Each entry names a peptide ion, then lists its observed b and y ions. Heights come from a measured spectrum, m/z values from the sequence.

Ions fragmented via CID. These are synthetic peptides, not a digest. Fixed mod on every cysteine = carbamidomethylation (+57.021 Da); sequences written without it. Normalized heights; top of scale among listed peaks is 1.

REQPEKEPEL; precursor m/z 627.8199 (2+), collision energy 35
261.145, int 0.02 "y_2";
286.151, int 0.04 "b_2";
358.197, int 0.47 "y_3";
384.704, int 0.01 "b_6^2";
414.210, int 0.20 "b_3";
421.219, int 0.01 "y_7^2";
449.225, int 0.06 "b_7^2";
485.248, int 0.01 "y_8^2";
487.240, int 0.03 "y_4";
497.751, int 0.10 "b_8^2";
511.262, int 0.01 "b_4";
549.769, int 0.01 "y_9^2";
562.273, int 0.24 "b_9^2";
615.335, int 0.04 "y_5";
640.305, int 0.18 "b_5";
744.377, int 0.01 "y_6";
768.400, int 0.48 "b_6";
841.430, int 0.06 "y_7";
897.442, int 1.00 "b_7";
969.489, int 0.01 "y_8";
994.495, int 0.01 "b_8";
1098.531, int 0.01 "y_9";
1123.538, int 0.01 "b_9"

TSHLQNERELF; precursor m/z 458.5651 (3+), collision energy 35
166.086, int 0.17 "y_1";
189.087, int 0.01 "b_2";
220.119, int 0.01 "b_4^2";
279.170, int 0.03 "y_2";
284.148, int 0.02 "b_5^2";
326.146, int 0.02 "b_3";
341.169, int 0.04 "b_6^2";
347.182, int 0.01 "y_5^2";
404.203, int 0.04 "y_6^2";
405.691, int 0.04 "b_7^2";
408.213, int 0.01 "y_3";
439.230, int 0.02 "b_4";
468.233, int 0.01 "y_7^2";
483.741, int 0.03 "b_8^2";
524.775, int 0.01 "y_8^2";
548.263, int 0.16 "b_9^2";
564.314, int 0.09 "y_4";
567.289, int 0.03 "b_5";
593.304, int 0.02 "y_9^2";
604.805, int 1.00 "b_10^2";
636.820, int 0.02 "y_10^2";
681.331, int 0.01 "b_6";
693.357, int 0.02 "y_5";
807.400, int 0.03 "y_6";
810.374, int 0.01 "b_7";
935.458, int 0.01 "y_7";
1095.518, int 0.01 "b_9"

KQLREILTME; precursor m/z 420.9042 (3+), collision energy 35
129.084, int 0.02 "b_2^2";
148.060, int 0.21 "y_1";
257.161, int 0.01 "b_2";
279.101, int 0.04 "y_2";
328.198, int 0.01 "b_5^2";
370.245, int 0.02 "b_3";
380.149, int 0.01 "y_3";
384.740, int 0.02 "b_6^2";
441.282, int 0.05 "b_7^2";
446.234, int 0.01 "y_7^2";
491.806, int 0.18 "b_8^2";
502.776, int 0.01 "y_8^2";
526.346, int 0.01 "b_4";
557.326, int 1.00 "b_9^2";
566.805, int 0.02 "y_9^2";
606.317, int 0.01 "y_5";
655.389, int 0.01 "b_5";
735.359, int 0.01 "y_6";
768.473, int 0.01 "b_6";
881.557, int 0.01 "b_7";
982.604, int 0.01 "b_8"

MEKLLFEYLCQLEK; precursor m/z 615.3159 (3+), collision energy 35
195.096, int 0.04 "b_3^2";
195.123, int 0.04 "y_3^2";
259.153, int 0.05 "y_4^2";
261.090, int 0.10 "b_2";
276.155, int 0.13 "y_2";
308.180, int 0.01 "b_5^2";
339.168, int 0.09 "y_5^2";
381.715, int 0.04 "b_6^2";
389.185, int 0.21 "b_3";
389.239, int 0.21 "y_3";
395.710, int 0.14 "y_6^2";
446.236, int 0.19 "b_7^2";
477.242, int 0.33 "y_7^2";
502.269, int 0.47 "b_4";
517.298, int 0.20 "y_4";
527.768, int 0.52 "b_8^2";
541.763, int 0.15 "y_8^2";
584.310, int 0.41 "b_9^2";
664.325, int 0.04 "b_10^2";
677.329, int 1.00 "y_5";
728.354, int 0.16 "b_11^2";
728.381, int 0.16 "y_11^2";
762.422, int 0.16 "b_6";
784.896, int 0.26 "b_12^2";
790.413, int 0.47 "y_6";
792.429, int 0.35 "y_12^2";
849.417, int 0.47 "b_13^2";
856.950, int 0.92 "y_13^2";
891.464, int 0.26 "b_7";
953.476, int 0.37 "y_7";
1054.528, int 0.20 "b_8";
1082.519, int 0.20 "y_8";
1167.612, int 0.04 "b_9";
1229.587, int 0.01 "y_9";
1455.701, int 0.01 "b_11";
1455.755, int 0.01 "y_11"

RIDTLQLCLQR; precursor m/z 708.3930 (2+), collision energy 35
270.192, int 0.03 "b_2";
300.179, int 0.01 "b_5^2";
303.178, int 0.01 "y_2";
364.208, int 0.02 "b_6^2";
385.219, int 0.50 "b_3";
409.221, int 0.01 "y_6^2";
416.262, int 0.01 "y_3";
420.751, int 0.01 "b_7^2";
465.763, int 0.01 "y_7^2";
486.267, int 0.03 "b_4";
500.766, int 0.02 "b_8^2";
516.287, int 0.01 "y_8^2";
557.308, int 0.01 "b_9^2";
576.292, int 0.04 "y_4";
599.351, int 0.06 "b_5";
621.337, int 0.01 "b_10^2";
630.342, int 0.01 "y_10^2";
689.376, int 0.06 "y_5";
727.410, int 0.14 "b_6";
817.435, int 0.05 "y_6";
840.494, int 0.16 "b_7";
930.519, int 0.09 "y_7";
1000.524, int 0.12 "b_8";
1031.567, int 1.00 "y_8";
1113.609, int 0.10 "b_9";
1146.594, int 0.13 "y_9";
1241.667, int 0.22 "b_10";
1259.678, int 0.14 "y_10"

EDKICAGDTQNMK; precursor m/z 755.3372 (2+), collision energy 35
245.077, int 0.01 "b_2";
278.153, int 0.03 "y_2";
359.165, int 0.01 "b_6^2";
373.172, int 0.09 "b_3";
392.196, int 0.07 "y_3";
397.179, int 0.01 "y_7^2";
445.190, int 0.01 "b_8^2";
486.256, int 0.25 "b_4";
512.713, int 0.01 "y_9^2";
520.255, int 0.04 "y_4";
569.255, int 0.03 "y_10^2";
621.302, int 0.59 "y_5";
633.302, int 0.36 "y_11^2";
646.286, int 0.12 "b_5";
682.284, int 0.07 "b_12^2";
690.816, int 0.23 "y_12^2";
717.324, int 0.10 "b_6";
736.329, int 0.15 "y_6";
774.345, int 0.02 "b_7";
793.351, int 0.45 "y_7";
864.388, int 0.37 "y_8";
889.372, int 0.26 "b_8";
990.420, int 0.03 "b_9";
1024.419, int 1.00 "y_9";
1118.478, int 0.04 "b_10";
1137.503, int 0.32 "y_10";
1232.521, int 0.04 "b_11";
1265.598, int 0.01 "y_11";
1363.562, int 0.07 "b_12";
1380.625, int 0.01 "y_12"

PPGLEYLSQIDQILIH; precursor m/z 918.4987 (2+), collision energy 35
269.161, int 0.09 "y_2";
365.218, int 0.07 "b_4";
382.245, int 0.19 "y_3";
490.282, int 0.01 "y_8^2";
494.261, int 0.24 "b_5";
495.329, int 0.09 "y_4";
590.340, int 0.01 "y_10^2";
623.388, int 0.21 "y_5";
657.324, int 0.25 "b_6";
671.872, int 0.16 "y_11^2";
736.393, int 0.01 "y_12^2";
738.414, int 0.18 "y_6";
770.408, int 0.89 "b_7";
821.446, int 0.01 "y_14^2";
851.499, int 0.14 "y_7";
857.440, int 0.23 "b_8";
869.972, int 0.29 "y_15^2";
979.557, int 0.07 "y_8";
985.499, int 0.74 "b_9";
1066.589, int 0.35 "y_9";
1098.583, int 0.64 "b_10";
1179.673, int 0.15 "y_10";
1213.610, int 0.92 "b_11";
1341.668, int 0.61 "b_12";
1342.737, int 0.48 "y_11";
1454.753, int 0.54 "b_13";
1471.779, int 0.07 "y_12";
1567.837, int 0.64 "b_14";
1584.863, int 0.03 "y_13";
1641.885, int 0.02 "y_14";
1680.921, int 1.00 "b_15";
1738.937, int 0.01 "y_15"

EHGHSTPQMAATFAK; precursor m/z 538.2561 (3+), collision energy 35
183.113, int 0.01 "y_3^2";
218.150, int 0.04 "y_2";
231.098, int 0.02 "b_4^2";
233.637, int 0.01 "y_4^2";
267.109, int 0.04 "b_2";
269.155, int 0.01 "y_5^2";
274.614, int 0.01 "b_5^2";
304.674, int 0.03 "y_6^2";
324.130, int 0.01 "b_3";
325.138, int 0.05 "b_6^2";
365.218, int 0.12 "y_3";
370.194, int 0.15 "y_7^2";
373.664, int 0.21 "b_7^2";
434.223, int 0.02 "y_8^2";
437.694, int 0.47 "b_8^2";
461.189, int 0.07 "b_4";
466.266, int 0.20 "y_4";
482.750, int 0.03 "y_9^2";
503.214, int 0.37 "b_9^2";
533.273, int 0.01 "y_10^2";
537.303, int 0.01 "y_5";
538.733, int 0.01 "b_10^2";
548.221, int 0.03 "b_5";
574.251, int 0.09 "b_11^2";
576.790, int 0.03 "y_11^2";
608.340, int 0.98 "y_6";
624.775, int 0.03 "b_12^2";
645.319, int 0.02 "y_12^2";
649.269, int 0.53 "b_6";
673.830, int 0.26 "y_13^2";
698.309, int 0.02 "b_13^2";
733.828, int 0.07 "b_14^2";
739.381, int 1.00 "y_7";
742.359, int 0.02 "y_14^2";
746.322, int 0.01 "b_7";
867.439, int 0.11 "y_8";
874.380, int 0.06 "b_8";
964.492, int 0.17 "y_9";
1005.421, int 0.01 "b_9";
1065.540, int 0.01 "y_10";
1076.458, int 0.01 "b_10";
1152.572, int 0.01 "y_11"

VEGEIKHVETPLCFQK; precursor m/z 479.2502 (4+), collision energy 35
147.113, int 0.02 "y_1";
211.624, int 0.03 "y_3^2";
229.118, int 0.05 "b_2";
265.145, int 0.01 "b_7^3";
275.171, int 0.02 "y_2";
286.140, int 0.01 "b_3";
291.639, int 0.14 "y_4^2";
298.168, int 0.01 "b_8^3";
328.684, int 0.01 "b_6^2";
341.182, int 0.05 "b_9^3";
348.181, int 0.02 "y_5^2";
374.865, int 0.15 "b_10^3";
396.707, int 0.24 "y_6^2";
397.214, int 0.24 "b_7^2";
407.215, int 0.94 "b_11^3";
415.182, int 0.05 "b_4";
420.213, int 0.02 "y_10^3";
422.240, int 0.44 "y_3";
444.910, int 0.31 "b_12^3";
446.748, int 0.03 "b_8^2";
447.231, int 0.10 "y_7^2";
462.911, int 0.04 "y_11^3";
498.254, int 0.16 "b_13^3";
500.606, int 0.05 "y_12^3";
511.269, int 0.07 "b_9^2";
528.266, int 0.03 "b_5";
561.793, int 0.26 "b_10^2";
562.628, int 0.19 "y_14^3";
582.270, int 1.00 "y_4";
589.963, int 0.05 "b_15^3";
605.642, int 0.12 "y_15^3";
610.320, int 0.47 "b_11^2";
656.361, int 0.01 "b_6";
666.862, int 0.67 "b_12^2";
695.354, int 0.04 "y_5";
746.877, int 0.15 "b_13^2";
750.406, int 0.01 "y_12^2";
792.407, int 0.06 "y_6";
793.420, int 0.03 "b_7";
820.411, int 0.03 "b_14^2";
843.438, int 0.01 "y_14^2";
893.455, int 0.01 "y_7";
1021.531, int 0.01 "b_9";
1122.579, int 0.01 "b_10"

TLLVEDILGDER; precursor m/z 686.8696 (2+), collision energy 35
215.139, int 0.09 "b_2";
304.162, int 0.16 "y_2";
328.223, int 0.19 "b_3";
409.206, int 0.02 "y_7^2";
419.188, int 0.14 "y_3";
427.292, int 0.13 "b_4";
476.210, int 1.00 "y_4";
523.262, int 0.01 "y_9^2";
556.334, int 0.08 "b_5";
579.804, int 0.25 "y_10^2";
589.294, int 0.39 "y_5";
636.346, int 0.01 "y_11^2";
671.361, int 0.09 "b_6";
702.378, int 0.09 "y_6";
784.445, int 0.22 "b_7";
817.405, int 0.27 "y_7";
897.529, int 0.52 "b_8";
946.448, int 0.55 "y_8";
954.551, int 0.09 "b_9";
1045.516, int 0.38 "y_9";
1069.578, int 0.07 "b_10";
1158.600, int 0.28 "y_10";
1198.620, int 0.03 "b_11";
1271.684, int 0.01 "y_11"